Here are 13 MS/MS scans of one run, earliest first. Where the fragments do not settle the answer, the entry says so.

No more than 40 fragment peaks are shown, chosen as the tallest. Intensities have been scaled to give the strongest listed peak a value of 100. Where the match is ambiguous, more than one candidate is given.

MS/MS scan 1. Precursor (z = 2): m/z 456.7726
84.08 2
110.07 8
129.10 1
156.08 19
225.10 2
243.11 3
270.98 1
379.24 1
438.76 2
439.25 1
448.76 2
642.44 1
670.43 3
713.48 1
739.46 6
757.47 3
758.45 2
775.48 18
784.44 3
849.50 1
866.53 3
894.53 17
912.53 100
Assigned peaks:
912.53 → parent
156.08 → y1
110.07 → Imm-H
739.46 → b7-H2O
243.11 → y2
757.47 → b7
670.43 → b6
784.44 → y7
225.10 → y2-H2O
84.08 → Imm-K-NH3
379.24 → b7(2+)
642.44 → a6
Peptide candidates: {"KGRKSLSH": 0.80, "KGRTKVSH": 0.10}
Different peptides fit this precursor.
Measured neutral mass: 911.531 Da

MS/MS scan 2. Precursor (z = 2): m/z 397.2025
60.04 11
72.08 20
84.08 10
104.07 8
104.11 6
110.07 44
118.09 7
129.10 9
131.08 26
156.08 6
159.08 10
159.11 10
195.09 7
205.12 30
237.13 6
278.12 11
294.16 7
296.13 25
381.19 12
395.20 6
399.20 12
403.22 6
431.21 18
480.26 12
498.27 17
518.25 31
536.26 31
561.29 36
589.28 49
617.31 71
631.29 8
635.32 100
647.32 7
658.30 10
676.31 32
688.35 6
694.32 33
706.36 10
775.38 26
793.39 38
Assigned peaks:
635.32 → y6
617.31 → y6-H2O
589.28 → b6
110.07 → Imm-H
793.39 → parent
561.29 → a6
676.31 → b7
205.12 → y2
131.08 → a2
296.13 → b3
72.08 → Imm-V
431.21 → internal HVGH
498.27 → y5
480.26 → y5-H2O
381.19 → y4-H2O
399.20 → y4
278.12 → b3-H2O
60.04 → a1
159.08 → b2
658.30 → b7-H2O
706.36 → y7
195.09 → internal GH
118.09 → y1
294.16 → internal HVG
237.13 → internal HV
395.20 → b4
688.35 → y7-H2O
Peptide candidates: {"SAHVGHSV": 0.99}
Mods: none | Monoisotopic mass: 792.3879 Da | Mass error: +3.3 ppm | Protein match: Rab3 GTPase-activating protein non-catalytic subunit (RAB3GAP2, Q9H2M9) | Measured neutral mass: 792.390 Da | Order not shown by the fragments: G5-H6

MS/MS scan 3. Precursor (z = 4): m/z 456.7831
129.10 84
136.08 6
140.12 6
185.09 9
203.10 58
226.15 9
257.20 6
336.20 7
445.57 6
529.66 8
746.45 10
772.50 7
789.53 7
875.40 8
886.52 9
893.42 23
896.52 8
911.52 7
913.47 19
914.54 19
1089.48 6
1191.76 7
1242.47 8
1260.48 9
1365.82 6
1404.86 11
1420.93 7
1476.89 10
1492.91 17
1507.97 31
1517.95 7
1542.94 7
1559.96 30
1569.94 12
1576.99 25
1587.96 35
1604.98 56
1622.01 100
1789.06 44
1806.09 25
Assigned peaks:
1622.01 → b13
129.10 → b2(2+)
203.10 → y2
1604.98 → b13-NH3
1507.97 → b12
185.09 → y2-H2O
1420.93 → b11
789.53 → b6
772.50 → b6-NH3
1191.76 → b9-NH3
257.20 → b2
136.08 → Imm-Y
Peptide candidates: {"KKKIYKYKKVLSNPS": 0.90}
Mods: none | Monoisotopic mass: 1823.1033 Da | Mass error: +0.0 ppm | Protein match: C-Maf-inducing protein (CMIP, Q8IY22) | Measured neutral mass: 1823.103 Da | Order not shown by the fragments: K3-K6, Y7-L11, P14-S15

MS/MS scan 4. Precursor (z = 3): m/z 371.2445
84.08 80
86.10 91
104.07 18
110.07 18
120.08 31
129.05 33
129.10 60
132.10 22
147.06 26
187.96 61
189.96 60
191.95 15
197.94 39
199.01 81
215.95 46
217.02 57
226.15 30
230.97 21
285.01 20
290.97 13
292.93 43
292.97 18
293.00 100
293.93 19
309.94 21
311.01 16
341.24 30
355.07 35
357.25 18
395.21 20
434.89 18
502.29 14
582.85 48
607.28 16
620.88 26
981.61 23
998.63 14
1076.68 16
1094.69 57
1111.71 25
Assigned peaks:
86.10 → Imm-L/I
84.08 → Imm-K-NH3
120.08 → b2-H2O(2+)
1111.71 → parent
132.10 → y1
357.25 → y3
Peptide candidates: {"KQKEKIPKL": 0.85}
Mods: none | Monoisotopic mass: 1110.7125 Da | Mass error: -0.7 ppm | Protein match: DNA polymerase zeta catalytic subunit (REV3L, O60673) | Measured neutral mass: 1110.712 Da | Order not shown by the fragments: K1-I6, P7-K8

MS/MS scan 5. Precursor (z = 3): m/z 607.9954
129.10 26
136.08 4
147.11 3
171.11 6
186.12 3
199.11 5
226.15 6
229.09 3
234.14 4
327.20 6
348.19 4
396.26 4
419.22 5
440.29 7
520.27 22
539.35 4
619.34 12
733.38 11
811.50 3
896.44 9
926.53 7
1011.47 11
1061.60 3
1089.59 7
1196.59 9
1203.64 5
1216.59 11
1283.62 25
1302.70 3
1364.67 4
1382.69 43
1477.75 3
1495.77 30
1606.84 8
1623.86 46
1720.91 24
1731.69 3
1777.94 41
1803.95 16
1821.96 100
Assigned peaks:
1821.96 → parent
1623.86 → y15
1382.69 → y13
1495.77 → y14
129.10 → y1-H2O
1283.62 → y12
1720.91 → y16
520.27 → y5
619.34 → y6
1011.47 → y9
733.38 → y7
1196.59 → y11
896.44 → y8
1606.84 → y15-NH3
1089.59 → b10
440.29 → b4
926.53 → b9
226.15 → internal PK
327.20 → b3
171.11 → a2
199.11 → b2
419.22 → y4
1203.64 → b11
136.08 → Imm-Y
234.14 → y2
539.35 → b5
348.19 → y3
1364.67 → y13-H2O
1061.60 → a10
186.12 → internal GK
811.50 → b8
1302.70 → b12
1477.75 → y14-H2O
147.11 → y1
Peptide candidates: {"TPKIVSGKDYNVTANSK": 0.99}
Mods: none | Monoisotopic mass: 1820.9632 Da | Mass error: +0.6 ppm | Protein match: L-lactate dehydrogenase A chain (LDHA, P00338) | Measured neutral mass: 1820.964 Da | Order not shown by the fragments: G7-K8

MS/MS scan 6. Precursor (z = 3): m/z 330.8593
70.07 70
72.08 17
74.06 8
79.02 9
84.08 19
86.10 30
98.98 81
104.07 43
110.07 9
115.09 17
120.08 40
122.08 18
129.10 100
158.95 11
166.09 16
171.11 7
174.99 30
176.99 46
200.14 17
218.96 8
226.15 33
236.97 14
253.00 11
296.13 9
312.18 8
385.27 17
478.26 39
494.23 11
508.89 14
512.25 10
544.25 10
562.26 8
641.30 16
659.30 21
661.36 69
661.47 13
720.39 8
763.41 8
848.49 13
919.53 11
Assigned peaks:
70.07 → Imm-P
120.08 → Imm-F
478.26 → y4
86.10 → Imm-L/I
84.08 → Imm-K-NH3
115.09 → a2
166.09 → y1
848.49 → y7
919.53 → y8
720.39 → y6
Peptide candidates: {"AAKLEPKSF": 0.99}
Mods: none | Monoisotopic mass: 989.5546 Da | Mass error: +1.5 ppm | Protein match: Transmembrane 9 superfamily member 2 (TM9SF2, Q99805) | Measured neutral mass: 989.556 Da | Order not shown by the fragments: L4-E5, P6-S8

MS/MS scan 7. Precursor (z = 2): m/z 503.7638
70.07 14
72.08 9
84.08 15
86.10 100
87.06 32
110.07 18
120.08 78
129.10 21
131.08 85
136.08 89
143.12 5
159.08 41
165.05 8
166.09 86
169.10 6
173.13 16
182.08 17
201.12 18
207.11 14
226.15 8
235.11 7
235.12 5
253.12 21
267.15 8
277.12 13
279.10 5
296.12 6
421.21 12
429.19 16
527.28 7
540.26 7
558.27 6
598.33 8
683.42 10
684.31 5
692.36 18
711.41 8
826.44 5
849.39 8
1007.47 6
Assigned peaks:
86.10 → Imm-L/I
166.09 → y1
120.08 → Imm-F
87.06 → Imm-N
201.12 → b2
692.36 → y6
173.13 → a2
84.08 → Imm-K-NH3
70.07 → Imm-P
277.12 → y2-H2O
527.28 → internal PKTAE
Peptide candidates: {"ISNPKTAEF": 0.90}
Mods: none | Monoisotopic mass: 1005.5131 Da | Mass error: -0.1 ppm | Protein match: Phenylalanine--tRNA ligase beta subunit (FARSB, Q9NSD9) | Measured neutral mass: 1005.513 Da | Order not shown by the fragments: I1-S2, P4-E8
Looks chimeric with: SAYQHPASF/2 at m/z 504.23, with b2 159.08, y2 253.12, y4 421.21, y5 558.27, b6 684.31, y7 849.39

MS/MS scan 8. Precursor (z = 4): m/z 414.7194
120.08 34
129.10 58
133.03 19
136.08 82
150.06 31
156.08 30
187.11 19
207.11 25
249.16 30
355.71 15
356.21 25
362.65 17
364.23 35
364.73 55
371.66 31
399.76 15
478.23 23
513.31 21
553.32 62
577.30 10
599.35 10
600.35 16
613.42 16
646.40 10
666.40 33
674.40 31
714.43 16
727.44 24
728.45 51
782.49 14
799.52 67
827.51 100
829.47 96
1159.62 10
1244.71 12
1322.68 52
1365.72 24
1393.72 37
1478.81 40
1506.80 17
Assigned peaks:
136.08 → Imm-Y
1322.68 → b12
1478.81 → a14
1393.72 → b13
120.08 → Imm-F
150.06 → y1
207.11 → a2
1365.72 → a13
478.23 → b4
1506.80 → b14
577.30 → b5
Peptide candidates: {"YAKDVKFGADARALM": 0.90}
Mods: none | Monoisotopic mass: 1654.8501 Da | Mass error: -1.0 ppm | Protein match: 60 kDa heat shock protein, mitochondrial (HSPD1, P10809) | Measured neutral mass: 1654.848 Da | Order not shown by the fragments: Y1-D4, K6-R12

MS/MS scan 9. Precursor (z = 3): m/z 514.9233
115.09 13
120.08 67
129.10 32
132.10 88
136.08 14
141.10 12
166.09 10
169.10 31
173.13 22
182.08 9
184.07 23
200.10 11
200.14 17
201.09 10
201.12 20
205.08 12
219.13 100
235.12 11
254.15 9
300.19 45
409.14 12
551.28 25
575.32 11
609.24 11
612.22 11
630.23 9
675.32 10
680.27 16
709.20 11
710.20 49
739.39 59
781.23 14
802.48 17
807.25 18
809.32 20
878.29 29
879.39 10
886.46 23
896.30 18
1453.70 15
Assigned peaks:
120.08 → Imm-F
551.28 → b5
1453.70 → b12
205.08 → y2
879.39 → y7
Peptide candidates: {"KTSSFLDQRFQDA": 0.90}
Mods: none | Monoisotopic mass: 1541.7474 Da | Mass error: +0.4 ppm | Protein match: Endothelin-converting enzyme 1 (ECE1, P42892) | Measured neutral mass: 1541.748 Da | Order not shown by the fragments: K1-F5, D7-Q11

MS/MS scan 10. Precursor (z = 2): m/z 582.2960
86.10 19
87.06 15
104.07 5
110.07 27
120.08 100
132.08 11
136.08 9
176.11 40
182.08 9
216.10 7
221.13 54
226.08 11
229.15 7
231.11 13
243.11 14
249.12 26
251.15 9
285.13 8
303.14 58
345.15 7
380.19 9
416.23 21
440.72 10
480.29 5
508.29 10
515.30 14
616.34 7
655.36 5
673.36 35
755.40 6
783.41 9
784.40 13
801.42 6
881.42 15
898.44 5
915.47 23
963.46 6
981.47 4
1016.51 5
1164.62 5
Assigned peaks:
120.08 → Imm-F
303.14 → y2
221.13 → a2
673.36 → y6
110.07 → Imm-H
249.12 → b2
915.47 → y8
416.23 → y3
86.10 → Imm-L/I
87.06 → Imm-N
243.11 → internal NQ
515.30 → y4
231.11 → b2-H2O
784.40 → y7-NH3
783.41 → y7-H2O
251.15 → internal IH
285.13 → y2-H2O
616.34 → y5
345.15 → b3-H2O
216.10 → internal TN
801.42 → y7
898.44 → y8-NH3
655.36 → y6-H2O
1016.51 → y9
981.47 → b9-NH3
Peptide candidates: {"FTNQGTVIHF": 0.99}
Mods: none | Monoisotopic mass: 1162.5771 Da | Mass error: +0.3 ppm | Protein match: Transcription factor BTF3 (BTF3, P20290) | Measured neutral mass: 1162.577 Da | Order not shown by the fragments: H9-F10

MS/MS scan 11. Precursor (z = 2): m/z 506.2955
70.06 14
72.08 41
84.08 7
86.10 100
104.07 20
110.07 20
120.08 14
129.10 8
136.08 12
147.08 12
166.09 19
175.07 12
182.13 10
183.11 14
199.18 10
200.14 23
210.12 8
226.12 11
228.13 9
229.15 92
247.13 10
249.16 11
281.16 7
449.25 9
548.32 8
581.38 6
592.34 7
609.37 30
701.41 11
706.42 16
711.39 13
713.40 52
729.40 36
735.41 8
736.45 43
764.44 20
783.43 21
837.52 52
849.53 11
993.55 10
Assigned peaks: no assignments
Peptide candidates: no reliable match
Measured neutral mass: 1010.576 Da

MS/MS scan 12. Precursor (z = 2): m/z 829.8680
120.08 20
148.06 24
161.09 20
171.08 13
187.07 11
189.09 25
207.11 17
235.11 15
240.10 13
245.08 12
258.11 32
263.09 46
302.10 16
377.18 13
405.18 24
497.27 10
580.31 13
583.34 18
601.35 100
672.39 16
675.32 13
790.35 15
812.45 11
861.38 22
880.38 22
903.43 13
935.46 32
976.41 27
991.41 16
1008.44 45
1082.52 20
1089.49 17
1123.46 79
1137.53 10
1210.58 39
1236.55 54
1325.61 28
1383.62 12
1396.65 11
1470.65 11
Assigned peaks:
1123.46 → y9
1236.55 → y10
263.09 → y2
1008.44 → y8
1210.58 → b10
258.11 → b3-H2O
935.46 → b8
1325.61 → b11
189.09 → b2
148.06 → y1
405.18 → b4-H2O
880.38 → y7
161.09 → a2
1082.52 → b9
120.08 → Imm-F
207.11 → internal SF-CO
991.41 → y8-NH3
302.10 → internal DAD
235.11 → internal SF
171.08 → b2-H2O
1383.62 → y11
245.08 → y2-H2O
1470.65 → y12
187.07 → internal DA
1396.65 → b12
Peptide candidates: {"TSSFLDQRFQDADE": 0.99}
Mods: none | Monoisotopic mass: 1657.7220 Da | Mass error: -0.3 ppm | Protein match: Endothelin-converting enzyme 1 (ECE1, P42892) | Measured neutral mass: 1657.721 Da | Order not shown by the fragments: T1-S2

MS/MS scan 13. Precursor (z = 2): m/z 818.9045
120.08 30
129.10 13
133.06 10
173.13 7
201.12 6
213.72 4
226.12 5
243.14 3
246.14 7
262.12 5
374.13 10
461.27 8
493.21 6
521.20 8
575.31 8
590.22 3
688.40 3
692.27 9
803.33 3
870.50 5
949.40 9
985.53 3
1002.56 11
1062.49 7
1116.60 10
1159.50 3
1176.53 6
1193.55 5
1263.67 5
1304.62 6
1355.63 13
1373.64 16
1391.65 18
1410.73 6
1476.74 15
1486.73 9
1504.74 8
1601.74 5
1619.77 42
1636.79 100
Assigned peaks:
1636.79 → parent
120.08 → Imm-F
1391.65 → b12
1373.64 → b12-H2O
1476.74 → a13
1002.56 → y9
1116.60 → y10
133.06 → y1
374.13 → b3
1486.73 → b13-H2O
692.27 → b6
949.40 → b8
1504.74 → b13
575.31 → y5
521.20 → b4
461.27 → y4
1062.49 → b9
173.13 → internal SI-CO
246.14 → y2
1176.53 → b10
201.12 → internal SI
1410.73 → y12
493.21 → a4
1304.62 → b11
262.12 → internal FN
1263.67 → y11
243.14 → internal NK
688.40 → y6
803.33 → b7-NH3
1159.50 → b10-NH3
985.53 → y9-NH3
Peptide candidates: {"[Gln->pyro-Glu]-QDFFNGKELNKSIN": 0.99}
Mods: cyclisation to pyroglutamate on the N-terminus | Monoisotopic mass: 1635.7893 Da | Mass error: +3.2 ppm | Measured neutral mass: 1635.794 Da | Order not shown by the fragments: Q1-D2, K7-E8

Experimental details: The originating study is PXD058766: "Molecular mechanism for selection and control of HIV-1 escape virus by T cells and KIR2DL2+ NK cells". The study's record names Homo sapiens and Human immunodeficiency virus 1. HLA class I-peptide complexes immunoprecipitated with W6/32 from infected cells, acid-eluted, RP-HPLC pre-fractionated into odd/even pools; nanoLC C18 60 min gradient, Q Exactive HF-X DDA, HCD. Sample conditions: strain: CD4.221-C*12:02; material: B lymphoblastoid cells; treatment: HIV-1 NL4-3 infection; genotype: virus wild type; time: 3 days post infection; extract: HLA class I peptides (W6/32 immunoprecipitation); fraction: odd fraction pool. Digestion enzyme: none used.